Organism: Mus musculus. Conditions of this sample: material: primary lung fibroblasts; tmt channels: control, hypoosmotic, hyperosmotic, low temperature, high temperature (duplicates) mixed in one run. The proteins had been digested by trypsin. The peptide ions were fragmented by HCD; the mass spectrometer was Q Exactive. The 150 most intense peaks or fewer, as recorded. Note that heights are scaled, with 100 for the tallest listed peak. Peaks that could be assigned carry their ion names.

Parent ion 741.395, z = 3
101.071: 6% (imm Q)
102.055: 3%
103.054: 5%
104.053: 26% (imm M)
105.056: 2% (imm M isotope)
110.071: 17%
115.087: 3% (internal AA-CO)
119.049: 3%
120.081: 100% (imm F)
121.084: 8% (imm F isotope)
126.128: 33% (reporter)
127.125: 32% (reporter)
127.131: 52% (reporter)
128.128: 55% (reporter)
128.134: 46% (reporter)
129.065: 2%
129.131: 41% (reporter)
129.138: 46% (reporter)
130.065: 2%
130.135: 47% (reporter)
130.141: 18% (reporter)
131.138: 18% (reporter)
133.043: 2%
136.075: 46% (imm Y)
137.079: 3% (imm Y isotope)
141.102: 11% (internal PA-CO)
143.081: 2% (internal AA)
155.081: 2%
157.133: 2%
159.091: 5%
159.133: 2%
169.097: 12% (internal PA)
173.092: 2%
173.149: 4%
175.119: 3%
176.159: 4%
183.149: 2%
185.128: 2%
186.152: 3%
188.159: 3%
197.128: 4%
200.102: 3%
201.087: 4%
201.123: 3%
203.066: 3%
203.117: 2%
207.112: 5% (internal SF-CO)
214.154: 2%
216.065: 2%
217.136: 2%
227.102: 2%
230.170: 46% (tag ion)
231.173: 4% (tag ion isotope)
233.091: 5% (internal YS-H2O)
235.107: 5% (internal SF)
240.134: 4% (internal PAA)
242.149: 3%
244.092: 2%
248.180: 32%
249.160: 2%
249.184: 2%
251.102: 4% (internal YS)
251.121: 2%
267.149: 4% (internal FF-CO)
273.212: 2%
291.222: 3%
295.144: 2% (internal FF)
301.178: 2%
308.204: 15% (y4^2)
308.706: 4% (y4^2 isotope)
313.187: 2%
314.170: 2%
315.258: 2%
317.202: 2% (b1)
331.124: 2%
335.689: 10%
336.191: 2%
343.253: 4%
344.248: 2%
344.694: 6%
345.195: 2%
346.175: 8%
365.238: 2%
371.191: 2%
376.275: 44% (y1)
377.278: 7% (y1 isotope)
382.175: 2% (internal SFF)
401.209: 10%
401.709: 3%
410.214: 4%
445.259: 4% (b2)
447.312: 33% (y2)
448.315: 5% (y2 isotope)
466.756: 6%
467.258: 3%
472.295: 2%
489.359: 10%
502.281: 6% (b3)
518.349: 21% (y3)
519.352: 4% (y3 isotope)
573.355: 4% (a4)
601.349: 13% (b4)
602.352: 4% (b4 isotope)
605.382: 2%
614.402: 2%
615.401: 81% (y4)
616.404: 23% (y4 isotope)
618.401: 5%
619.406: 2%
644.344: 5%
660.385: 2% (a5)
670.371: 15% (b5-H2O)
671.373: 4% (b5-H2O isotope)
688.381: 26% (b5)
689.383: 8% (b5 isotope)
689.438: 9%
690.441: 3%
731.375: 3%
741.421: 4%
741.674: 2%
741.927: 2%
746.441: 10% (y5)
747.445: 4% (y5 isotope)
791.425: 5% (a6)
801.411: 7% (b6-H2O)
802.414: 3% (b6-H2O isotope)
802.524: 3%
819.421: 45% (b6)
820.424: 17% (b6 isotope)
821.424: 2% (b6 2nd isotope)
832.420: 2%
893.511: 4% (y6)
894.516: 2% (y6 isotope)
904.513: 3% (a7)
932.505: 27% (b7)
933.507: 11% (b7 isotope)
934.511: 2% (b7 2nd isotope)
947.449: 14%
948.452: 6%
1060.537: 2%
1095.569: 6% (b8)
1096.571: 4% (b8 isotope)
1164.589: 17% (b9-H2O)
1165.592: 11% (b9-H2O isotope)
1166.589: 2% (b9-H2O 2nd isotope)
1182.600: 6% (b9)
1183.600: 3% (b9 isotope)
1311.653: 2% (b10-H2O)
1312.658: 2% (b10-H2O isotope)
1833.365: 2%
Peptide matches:
1. [+229.1629]-SQGVSMLYSFFMPAAK[+229.1629] | secure
PTMs: a TMT 6/10/11-plex tag on the N-terminus and a TMT 6/10/11-plex tag on K16
Elemental formula: C97[13C]8H162N20[15N]2O26S2
Calculated mass: 2221.1681 Da
Share of listed intensity explained: 81%
Order not fixed by the main ion series: none